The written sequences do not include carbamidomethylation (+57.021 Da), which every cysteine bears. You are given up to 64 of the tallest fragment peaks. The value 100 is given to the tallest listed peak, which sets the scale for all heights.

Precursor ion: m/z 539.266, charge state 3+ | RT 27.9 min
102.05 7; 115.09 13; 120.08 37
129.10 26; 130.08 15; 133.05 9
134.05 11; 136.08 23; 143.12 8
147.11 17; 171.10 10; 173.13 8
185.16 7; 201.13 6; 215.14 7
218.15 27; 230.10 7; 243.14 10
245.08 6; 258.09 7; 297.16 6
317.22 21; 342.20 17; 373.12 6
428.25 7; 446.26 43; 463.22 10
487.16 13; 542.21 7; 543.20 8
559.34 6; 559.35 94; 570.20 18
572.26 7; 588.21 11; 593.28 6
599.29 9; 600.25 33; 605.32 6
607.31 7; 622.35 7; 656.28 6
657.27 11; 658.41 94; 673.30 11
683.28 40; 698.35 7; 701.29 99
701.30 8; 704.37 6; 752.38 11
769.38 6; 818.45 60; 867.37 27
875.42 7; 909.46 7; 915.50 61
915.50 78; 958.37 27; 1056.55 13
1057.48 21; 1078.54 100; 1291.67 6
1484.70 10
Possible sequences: {"IPDCNTPCVIEVAK": "99%"}
Mods: only the fixed ones | Chemical formula: C68H114N18O23S2 | Calculated monoisotopic mass: 1614.7746 Da | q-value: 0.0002 | Protein match: Phloem filament protein (E5676_scaffold306G001660, A0A5D3D2J2) | Protein positions: 12-25 | Precursor neutral mass: 1614.776 Da
Peak labels:
ion	m/z
imm. E	102.05
y1-H2O	129.10
y1	147.11
y2-NH3	201.13
int IE-CO	215.14
y2	218.15
int IE	243.14
int PC	258.09
y3	317.22
int VIE	342.20
int PDC	373.12
y4-H2O	428.25
y4	446.26
int PDCN	487.16
y5	559.35
int PDCNT	588.21
int PCVIE	599.29
b5	600.25
y6	658.41
a6	673.30
b6-H2O	683.28
int PCVIEV	698.35
b6	701.29
y7	818.45
y8	915.50
b8	958.37
y13-H2O	1484.70

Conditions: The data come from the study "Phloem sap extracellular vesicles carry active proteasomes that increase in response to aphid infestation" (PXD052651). The analysed material came from Cucumis melo var. momordica. The sample: material: phloem sap extracellular vesicles. Peptides were generated by digestion with trypsin. Acquired on TripleTOF 5600.